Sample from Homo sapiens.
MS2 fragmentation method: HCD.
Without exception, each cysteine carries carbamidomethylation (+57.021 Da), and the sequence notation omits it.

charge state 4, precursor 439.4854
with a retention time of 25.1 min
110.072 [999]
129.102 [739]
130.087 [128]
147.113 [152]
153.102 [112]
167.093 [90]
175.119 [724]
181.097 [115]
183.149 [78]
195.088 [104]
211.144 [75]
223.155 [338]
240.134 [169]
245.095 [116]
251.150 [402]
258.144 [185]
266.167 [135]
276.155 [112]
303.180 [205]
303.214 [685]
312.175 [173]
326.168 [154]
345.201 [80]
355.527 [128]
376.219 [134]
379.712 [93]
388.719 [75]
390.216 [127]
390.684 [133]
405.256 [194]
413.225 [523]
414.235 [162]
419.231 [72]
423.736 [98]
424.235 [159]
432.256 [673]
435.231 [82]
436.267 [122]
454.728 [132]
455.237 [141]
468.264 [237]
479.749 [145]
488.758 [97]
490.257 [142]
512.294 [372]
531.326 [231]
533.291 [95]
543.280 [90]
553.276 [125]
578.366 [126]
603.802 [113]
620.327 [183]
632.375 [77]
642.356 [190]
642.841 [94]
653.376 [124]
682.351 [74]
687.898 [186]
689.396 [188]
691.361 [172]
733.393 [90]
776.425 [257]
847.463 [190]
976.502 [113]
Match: KPM(ox)VLGHEASGTVEKVG
Estimated confidence: strong
Bond coverage: 8 of 16 | Protein: Sorbitol dehydrogenase (SORD, Q00796) | Position in protein: 64-80 | Organism: Homo sapiens | Neutral mass: 1753.912 Da | Residues the ladder does not order: K1-G6, E14-G17
Annotation: 110.072 (immonium H); 266.167 (y5²⁺); 345.201 (y7²⁺); 379.712 (y8-H2O²⁺); 388.719 (y8²⁺); 390.216 (b7²⁺); 414.235 (y4-H2O); 424.235 (y9²⁺); 432.256 (y4); 435.231 (p-NH3⁴⁺); 454.728 (b8²⁺); 455.237 (b4-NH3); 479.749 (y10-H2O²⁺); 488.758 (y10²⁺); 490.257 (b9²⁺); 531.326 (y5); 553.276 (b11-H2O²⁺); 603.802 (b12-H2O²⁺); 632.375 (y6); 642.356 (b6); 689.396 (y7); 776.425 (y8); 847.463 (y9); 976.502 (y10)